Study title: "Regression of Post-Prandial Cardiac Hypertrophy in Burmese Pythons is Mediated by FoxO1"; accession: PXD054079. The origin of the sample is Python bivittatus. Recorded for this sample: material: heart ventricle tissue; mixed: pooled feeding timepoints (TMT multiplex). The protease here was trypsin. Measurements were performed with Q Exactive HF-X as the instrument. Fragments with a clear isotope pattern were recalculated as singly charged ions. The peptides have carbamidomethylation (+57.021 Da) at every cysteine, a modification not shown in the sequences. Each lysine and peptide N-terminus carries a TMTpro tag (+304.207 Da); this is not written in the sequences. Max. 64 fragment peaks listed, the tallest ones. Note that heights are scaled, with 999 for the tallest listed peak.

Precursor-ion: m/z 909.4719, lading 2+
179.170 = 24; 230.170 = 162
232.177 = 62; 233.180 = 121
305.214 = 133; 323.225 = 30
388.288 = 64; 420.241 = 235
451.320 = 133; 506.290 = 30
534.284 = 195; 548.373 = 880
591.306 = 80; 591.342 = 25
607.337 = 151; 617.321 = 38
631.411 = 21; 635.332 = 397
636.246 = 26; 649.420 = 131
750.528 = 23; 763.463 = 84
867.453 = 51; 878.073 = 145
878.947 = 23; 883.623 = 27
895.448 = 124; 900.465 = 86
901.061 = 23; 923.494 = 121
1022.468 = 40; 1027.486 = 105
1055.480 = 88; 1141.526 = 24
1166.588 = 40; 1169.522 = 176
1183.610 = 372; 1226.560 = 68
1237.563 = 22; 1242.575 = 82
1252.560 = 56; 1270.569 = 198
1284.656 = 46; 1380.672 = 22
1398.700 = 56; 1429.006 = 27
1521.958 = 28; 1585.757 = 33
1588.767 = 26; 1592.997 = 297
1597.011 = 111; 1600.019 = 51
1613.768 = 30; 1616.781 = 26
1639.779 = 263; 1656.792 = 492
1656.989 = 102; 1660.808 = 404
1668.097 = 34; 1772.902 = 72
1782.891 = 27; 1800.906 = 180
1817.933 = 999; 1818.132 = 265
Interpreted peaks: precursor+ (1817.933), y2+ (548.373), b3+ (635.332), y7+ (1183.610), b1+ (420.241), b8+ (1270.569), b2+ (534.284), b7+ (1169.522), a3+ (607.337), intact tag (305.214), y1+ (451.320), y3+ (649.420), b5+ (895.448), y5+ (923.494), a6+ (1027.486), b6+ (1055.480), precursor-H2O++ (900.465), y4+ (763.463), a8+ (1242.575), b8-H2O+ (1252.560), y9+ (1398.700), a5+ (867.453), y8+ (1284.656), y7-NH3+ (1166.588), b3-H2O+ (617.321), a2+ (506.290), int PYCNT (636.246), a7+ (1141.526), y3-H2O+ (631.411)
Top candidate: DNTPYCNTPK 99%
Molecular formula: C66[13C]14H126N16[15N]4O25S
Monoisotopic mass: 1816.9275 Da
Share of listed intensity explained: 60%
Bond coverage: 8 of 9
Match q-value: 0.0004
From protein: Complex III assembly factor LYRM7 (LYRM7, A0A9F2R6W7)
Organism: Python bivittatus
Precursor neutral mass: 1816.929 Da
Order not fixed by the main ion series: P4-Y5